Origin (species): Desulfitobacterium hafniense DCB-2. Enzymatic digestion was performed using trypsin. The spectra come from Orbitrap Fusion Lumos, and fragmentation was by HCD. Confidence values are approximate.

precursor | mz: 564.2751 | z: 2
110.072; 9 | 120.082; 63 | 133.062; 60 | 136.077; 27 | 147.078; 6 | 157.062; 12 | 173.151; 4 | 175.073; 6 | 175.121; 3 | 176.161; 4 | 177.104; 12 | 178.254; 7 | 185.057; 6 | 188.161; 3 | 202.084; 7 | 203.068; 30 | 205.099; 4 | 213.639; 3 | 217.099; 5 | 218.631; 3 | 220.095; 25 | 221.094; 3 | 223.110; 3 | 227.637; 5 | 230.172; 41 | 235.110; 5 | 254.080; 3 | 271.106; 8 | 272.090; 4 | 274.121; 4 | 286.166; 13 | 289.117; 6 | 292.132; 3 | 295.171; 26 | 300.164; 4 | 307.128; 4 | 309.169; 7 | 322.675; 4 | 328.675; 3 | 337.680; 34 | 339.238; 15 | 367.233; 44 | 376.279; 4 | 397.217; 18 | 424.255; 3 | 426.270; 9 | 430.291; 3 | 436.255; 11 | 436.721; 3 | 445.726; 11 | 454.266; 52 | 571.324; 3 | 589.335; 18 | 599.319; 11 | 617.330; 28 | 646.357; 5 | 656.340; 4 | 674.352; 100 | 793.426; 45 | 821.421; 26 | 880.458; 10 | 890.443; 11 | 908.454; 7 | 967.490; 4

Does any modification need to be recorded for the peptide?
Yes, it has a TMT 6/10/11-plex tag on the N-terminus.

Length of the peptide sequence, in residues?
8 amino acid residues.

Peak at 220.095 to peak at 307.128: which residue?
The spacing of 87.033 matches serine (S), whose residue mass is 87.032.

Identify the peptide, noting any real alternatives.
(+229.16)-HSYGFSSN [almost certain, 99%]

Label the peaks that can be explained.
{"110.072": "imm H", "120.082": "imm F", "133.062": "y1", "136.077": "imm Y", "147.078": "int(SS-CO)", "157.062": "int(SS-H2O)", "175.073": "int(SS)", "177.104": "int(GF-CO)", "202.084": "y2-H2O", "203.068": "y2-NH3", "205.099": "int(GF)", "217.099": "int(FS-H2O)", "220.095": "y2", "221.094": "int(YG)", "230.172": "whole tag", "235.110": "int(FS)", "274.121": "int(GFS-H2O)", "289.117": "y3-H2O", "292.132": "int(GFS)", "307.128": "y3", "328.675": "b4-H2O++", "337.680": "b4++", "339.238": "a1", "367.233": "b1", "426.270": "a2", "436.255": "b2-H2O", "445.726": "b6-H2O++", "454.266": "b2", "589.335": "a3", "599.319": "b3-H2O", "617.330": "b3", "646.357": "a4", "656.340": "b4-H2O", "674.352": "b4", "793.426": "a5", "821.421": "b5", "880.458": "a6", "890.443": "b6-H2O", "908.454": "b6"}